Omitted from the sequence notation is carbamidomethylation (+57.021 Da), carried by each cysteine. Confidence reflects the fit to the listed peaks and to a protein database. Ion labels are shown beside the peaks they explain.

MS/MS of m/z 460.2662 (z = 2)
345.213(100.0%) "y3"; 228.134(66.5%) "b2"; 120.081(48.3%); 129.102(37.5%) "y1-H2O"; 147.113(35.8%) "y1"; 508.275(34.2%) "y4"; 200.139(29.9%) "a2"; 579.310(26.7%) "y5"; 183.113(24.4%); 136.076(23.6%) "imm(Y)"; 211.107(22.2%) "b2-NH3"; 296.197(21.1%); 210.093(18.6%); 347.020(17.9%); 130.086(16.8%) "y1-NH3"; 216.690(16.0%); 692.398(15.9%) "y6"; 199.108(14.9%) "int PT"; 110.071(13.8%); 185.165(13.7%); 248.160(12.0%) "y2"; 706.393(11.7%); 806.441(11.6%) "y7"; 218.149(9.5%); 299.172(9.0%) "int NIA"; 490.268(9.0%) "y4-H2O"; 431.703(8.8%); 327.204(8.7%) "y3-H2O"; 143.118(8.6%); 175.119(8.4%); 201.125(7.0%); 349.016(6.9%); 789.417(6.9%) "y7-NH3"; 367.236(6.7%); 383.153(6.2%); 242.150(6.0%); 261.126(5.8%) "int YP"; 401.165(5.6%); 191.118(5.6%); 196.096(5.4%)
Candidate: LNIAYPTK
How sure: confident
Modifications: none
Monoisotopic mass: 918.5175 Da
Mass error: +0.4 ppm
Bond coverage: 7 of 7
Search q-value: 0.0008
Protein: 40S ribosomal protein S6 (H312_01338, A0A059F238)
Taxon: Anncaliia algerae

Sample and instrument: Biological source: Anncaliia algerae. Spores germinated 2 h at 20 °C; polar tubes sonicated and purified by centrifugation; proteins extracted (total SDS/DTT, SDS, or sequential SDS then DTT), trypsin digested; nano-LC C18, Q Exactive HF-X, data-dependent acquisition, Mascot search. Recorded for this sample: material: purified polar tubes from germinated spores; extract: total extract: 2.5% SDS with 100 mM DTT. Proteolysis: trypsin. The data were collected using HCD fragmentation.